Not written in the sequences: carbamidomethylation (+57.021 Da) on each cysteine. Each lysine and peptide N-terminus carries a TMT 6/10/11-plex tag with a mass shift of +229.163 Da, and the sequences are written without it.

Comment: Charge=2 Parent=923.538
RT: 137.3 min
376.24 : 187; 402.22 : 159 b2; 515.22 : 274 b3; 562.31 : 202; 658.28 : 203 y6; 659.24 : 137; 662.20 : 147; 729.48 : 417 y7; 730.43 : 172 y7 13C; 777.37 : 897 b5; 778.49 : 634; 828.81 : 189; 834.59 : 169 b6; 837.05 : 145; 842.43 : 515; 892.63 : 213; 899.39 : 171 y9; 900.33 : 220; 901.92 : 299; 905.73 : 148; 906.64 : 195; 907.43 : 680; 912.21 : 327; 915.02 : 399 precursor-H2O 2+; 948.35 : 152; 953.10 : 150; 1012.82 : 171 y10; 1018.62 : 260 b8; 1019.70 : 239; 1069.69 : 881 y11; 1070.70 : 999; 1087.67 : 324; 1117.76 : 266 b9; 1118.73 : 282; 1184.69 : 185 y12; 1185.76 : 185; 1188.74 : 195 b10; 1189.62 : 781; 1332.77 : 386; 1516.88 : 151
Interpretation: TALFDGLAVAPTLTAR (99%)
Modified residues: only the fixed ones
Elemental formula: C81[13C]4H141N20[15N]O24
Explained intensity: 38%
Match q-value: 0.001
Source protein: HECT E3 ubiquitin ligase (PAPYR_11101, A0ABQ8U8Q8)
Position in protein: 1060-1075
Protein's organism: Paratrimastix pyriformis
Residues whose order the peaks leave open: T1-A2, P11-R16

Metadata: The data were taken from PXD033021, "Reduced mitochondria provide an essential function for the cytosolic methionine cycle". Species: Paratrimastix pyriformis. Recorded for this sample: material: cells; tmt channels: differential centrifugation subcellular fractions (LOPIT). Proteins were proteolysed with trypsin. The instrument in this experiment was Orbitrap Fusion; ions were fragmented by CID. MS2 resolution: low (0.5 m/z tolerance).